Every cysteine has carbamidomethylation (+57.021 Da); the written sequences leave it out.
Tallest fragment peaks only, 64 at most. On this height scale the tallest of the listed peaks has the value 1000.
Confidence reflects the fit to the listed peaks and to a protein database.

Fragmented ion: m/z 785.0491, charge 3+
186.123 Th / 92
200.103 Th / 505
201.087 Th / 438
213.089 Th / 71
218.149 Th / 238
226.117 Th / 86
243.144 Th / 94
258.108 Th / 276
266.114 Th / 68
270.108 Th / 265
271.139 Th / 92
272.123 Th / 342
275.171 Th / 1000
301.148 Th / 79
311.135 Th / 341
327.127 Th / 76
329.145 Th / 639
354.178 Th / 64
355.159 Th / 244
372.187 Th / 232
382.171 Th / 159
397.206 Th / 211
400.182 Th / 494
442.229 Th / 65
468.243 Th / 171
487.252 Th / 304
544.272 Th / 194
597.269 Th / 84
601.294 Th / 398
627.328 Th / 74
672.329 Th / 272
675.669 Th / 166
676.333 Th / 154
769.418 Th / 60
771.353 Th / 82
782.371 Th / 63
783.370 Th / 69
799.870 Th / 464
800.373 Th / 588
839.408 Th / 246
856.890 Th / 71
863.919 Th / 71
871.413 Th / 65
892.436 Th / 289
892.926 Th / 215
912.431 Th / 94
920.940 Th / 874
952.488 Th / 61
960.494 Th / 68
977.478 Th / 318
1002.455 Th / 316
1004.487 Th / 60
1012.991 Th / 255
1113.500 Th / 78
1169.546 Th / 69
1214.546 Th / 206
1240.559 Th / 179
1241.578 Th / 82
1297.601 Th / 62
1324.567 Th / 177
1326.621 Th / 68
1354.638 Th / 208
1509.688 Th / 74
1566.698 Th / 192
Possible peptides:
#1 AGAEALGGKGGGGRPDMAQAGGPDGAK [99%]
Molecular formula: C95H157N33O35S; Calculated mass: 2352.1241 Da; Precursor error: +0.6 ppm; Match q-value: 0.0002; Precursor neutral mass: 2352.125 Da; Order not shown by the fragments: A1-A3, G11-R14, P15-D16, M17-Q19, P23-D24, A26-K27
Matched peaks: 186.123 is GK internal; 200.103 is b3; 201.087 is AE internal; 218.149 is y2; 243.144 is GGK internal; 258.108 is GAE internal; 270.108 is GPD internal; 271.139 is AQA internal; 272.123 is AEA internal; 275.171 is y3; 301.148 is y7 2+; 311.135 is b4-H2O; 327.127 is GGPD internal; 329.145 is b4; 372.187 is y4-H2O; 382.171 is b5-H2O; 400.182 is b5; 487.252 is y5; 544.272 is y6; 601.294 is y7; 672.329 is y8; 676.333 is b16 2+; 771.353 is y17 2+; 782.371 is y9-H2O; 783.370 is y9-NH3; 799.870 is y18 2+; 800.373 is y18 2+ M+1; 863.919 is y19 2+; 892.436 is y20 2+; 912.431 is y21-NH3 2+; 920.940 is y21 2+; 977.478 is y22 2+; 1002.455 is y11; 1004.487 is y23-NH3 2+; 1012.991 is y23 2+; 1214.546 is y13

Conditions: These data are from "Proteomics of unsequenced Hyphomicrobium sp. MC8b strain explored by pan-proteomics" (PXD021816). Source organism: Hyphomicrobium sp. MC8b. Sample details: strain: MC8b; material: cells; medium: mineral minimal medium; time: exponential phase; genome: PRJEB40967. Protease used: trypsin. The instrument was Q Exactive HF.